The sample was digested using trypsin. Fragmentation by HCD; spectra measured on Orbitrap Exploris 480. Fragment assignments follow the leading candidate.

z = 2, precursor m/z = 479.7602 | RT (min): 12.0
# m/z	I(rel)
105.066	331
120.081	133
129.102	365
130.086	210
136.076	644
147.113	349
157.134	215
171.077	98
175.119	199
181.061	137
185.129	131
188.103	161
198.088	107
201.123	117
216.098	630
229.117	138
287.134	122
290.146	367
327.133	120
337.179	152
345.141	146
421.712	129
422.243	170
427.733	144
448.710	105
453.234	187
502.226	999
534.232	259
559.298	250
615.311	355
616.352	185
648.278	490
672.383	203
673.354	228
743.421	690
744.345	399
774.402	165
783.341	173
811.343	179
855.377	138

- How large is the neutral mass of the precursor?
  957.506 Da [(m/z − 1.00728) × 2].

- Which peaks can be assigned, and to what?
  147.113 y1
422.243 y4
559.298 y5
672.383 y6
743.421 y7
216.098 b2
287.134 b3
129.102 y1-H2O
130.086 y1-NH3
427.733 y8-NH3 2+
198.088 b2-H2O
188.103 a2
120.081 Imm-F

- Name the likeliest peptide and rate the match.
  SQALHAGFK - 0.99

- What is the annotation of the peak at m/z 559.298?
  That peak, m/z 559.298, is y5: the last 5 residues (HAGFK), charge 1+.

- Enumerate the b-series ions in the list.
  b2 and b3.

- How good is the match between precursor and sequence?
  Error in ppm: +2.7 (calculated m/z 479.7589).

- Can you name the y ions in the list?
  y1, y4, y5, y6 and y7.